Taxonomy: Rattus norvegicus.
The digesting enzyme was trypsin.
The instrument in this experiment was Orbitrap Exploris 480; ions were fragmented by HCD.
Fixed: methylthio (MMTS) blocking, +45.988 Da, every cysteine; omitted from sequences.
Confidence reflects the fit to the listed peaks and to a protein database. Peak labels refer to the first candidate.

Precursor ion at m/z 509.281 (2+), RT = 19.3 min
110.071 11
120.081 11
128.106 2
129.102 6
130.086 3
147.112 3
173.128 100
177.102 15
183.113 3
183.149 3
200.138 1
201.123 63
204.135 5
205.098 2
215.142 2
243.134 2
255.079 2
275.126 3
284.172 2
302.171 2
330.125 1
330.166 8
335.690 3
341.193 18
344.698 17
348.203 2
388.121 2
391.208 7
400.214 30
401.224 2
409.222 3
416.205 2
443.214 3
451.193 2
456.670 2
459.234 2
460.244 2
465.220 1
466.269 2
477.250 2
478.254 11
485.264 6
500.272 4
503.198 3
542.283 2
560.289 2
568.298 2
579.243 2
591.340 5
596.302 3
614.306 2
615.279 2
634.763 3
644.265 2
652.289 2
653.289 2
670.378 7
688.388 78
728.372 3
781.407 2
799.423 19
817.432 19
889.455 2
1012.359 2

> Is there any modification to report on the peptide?
No modifications to list.

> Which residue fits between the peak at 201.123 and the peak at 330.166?
Taking the difference yields 129.043, in agreement with glutamate (E), residue mass 129.043.

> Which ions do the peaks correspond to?
y1 at 147.112; y2 at 204.135; y3 at 341.193; y4 at 478.254; y5 at 591.340; y6 at 688.388; y6++ at 344.698; y7 at 817.432; y7++ at 409.222; b2 at 201.123; b3 at 330.166; y1-H2O at 129.102; y1-NH3 at 130.086; y4-H2O at 460.244; y7-H2O at 799.423; y7-H2O++ at 400.214; b2-H2O at 183.113; a2 at 173.128; a3 at 302.171; prec-H2O++ at 500.272; LE internal at 243.134; HH internal at 275.126; PLH internal at 348.203; PLHH internal at 485.264; PLHHG internal at 542.283; H immonium at 110.071

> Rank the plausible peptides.
1. SLEPLHHGK, very strong

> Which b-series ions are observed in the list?
b2 and b3.

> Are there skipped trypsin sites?
It has none.

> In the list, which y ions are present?
y1, y2, y3, y4, y5, y6 and y7.

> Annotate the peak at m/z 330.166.
The peak at m/z 330.166 is the ion b3, which here means the first 3 residues (SLE), charge 1+.